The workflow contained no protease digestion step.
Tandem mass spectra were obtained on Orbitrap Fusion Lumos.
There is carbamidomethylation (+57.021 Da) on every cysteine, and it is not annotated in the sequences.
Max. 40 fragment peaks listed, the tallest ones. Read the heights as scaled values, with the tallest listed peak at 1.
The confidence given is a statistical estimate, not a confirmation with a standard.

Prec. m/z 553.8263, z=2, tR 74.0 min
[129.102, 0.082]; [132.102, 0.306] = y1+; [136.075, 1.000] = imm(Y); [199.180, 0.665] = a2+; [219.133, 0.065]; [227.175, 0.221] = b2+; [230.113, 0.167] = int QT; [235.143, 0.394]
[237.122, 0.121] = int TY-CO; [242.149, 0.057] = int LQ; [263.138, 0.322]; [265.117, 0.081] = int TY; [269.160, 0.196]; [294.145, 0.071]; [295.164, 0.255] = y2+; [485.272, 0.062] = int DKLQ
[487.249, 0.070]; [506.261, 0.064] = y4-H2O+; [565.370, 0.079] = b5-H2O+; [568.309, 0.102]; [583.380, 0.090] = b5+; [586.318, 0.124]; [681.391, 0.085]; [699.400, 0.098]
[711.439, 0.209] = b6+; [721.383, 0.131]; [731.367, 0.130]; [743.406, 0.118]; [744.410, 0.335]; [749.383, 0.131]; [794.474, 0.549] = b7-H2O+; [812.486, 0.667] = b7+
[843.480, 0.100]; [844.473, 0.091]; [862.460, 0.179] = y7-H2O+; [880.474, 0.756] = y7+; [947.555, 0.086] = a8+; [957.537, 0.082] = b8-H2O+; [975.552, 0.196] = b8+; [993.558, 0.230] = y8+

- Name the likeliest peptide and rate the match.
  LLDKLQTYL - firm